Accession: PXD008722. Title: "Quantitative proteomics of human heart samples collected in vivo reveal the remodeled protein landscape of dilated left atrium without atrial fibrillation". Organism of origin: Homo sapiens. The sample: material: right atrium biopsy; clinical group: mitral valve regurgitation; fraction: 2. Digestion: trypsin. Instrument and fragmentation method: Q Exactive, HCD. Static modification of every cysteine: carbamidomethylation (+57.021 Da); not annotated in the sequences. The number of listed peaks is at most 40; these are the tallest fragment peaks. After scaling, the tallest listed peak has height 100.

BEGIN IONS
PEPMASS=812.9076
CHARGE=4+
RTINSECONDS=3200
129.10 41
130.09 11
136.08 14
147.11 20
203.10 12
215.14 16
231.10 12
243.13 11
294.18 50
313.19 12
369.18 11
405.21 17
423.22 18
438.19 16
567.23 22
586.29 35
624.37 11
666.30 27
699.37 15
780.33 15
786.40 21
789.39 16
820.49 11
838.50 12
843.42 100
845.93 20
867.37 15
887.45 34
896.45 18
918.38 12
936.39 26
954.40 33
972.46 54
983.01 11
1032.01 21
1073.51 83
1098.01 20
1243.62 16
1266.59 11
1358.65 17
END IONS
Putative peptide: NWHEVNSSPSKPTILTVDGLTEGSLYEFK (0.99)
Modified residues: none | Elemental formula: C146H222N36O48 | Monoisotopic mass: 3247.6037 Da | Mass error: -0.7 ppm | Share of listed intensity explained: 90% | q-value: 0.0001 | Protein: Myomesin-2 (MYOM2, P54296) | Residues: 756-784 | Organism: Homo sapiens | Neutral mass: 3247.601 Da
Fragment annotation:
129.10 → y1-H2O
130.09 → y1-NH3
136.08 → Imm-Y
147.11 → y1
203.10 → int TE-CO
215.14 → int TI
231.10 → int TE
294.18 → y2
313.19 → int PSK
405.21 → y3-H2O
423.22 → y3
438.19 → b3
567.23 → b4
586.29 → y4
624.37 → int PSKPTI
666.30 → b5
699.37 → y5
786.40 → y6
789.39 → b14 2+
843.42 → y7
845.93 → b15 2+
867.37 → b7
887.45 → b16-H2O 2+
896.45 → b16 2+
936.39 → b8-H2O
954.40 → b8
972.46 → y8
983.01 → y18-H2O 2+
1032.01 → b19 2+
1073.51 → y9
1243.62 → y11
1266.59 → b11
1358.65 → y12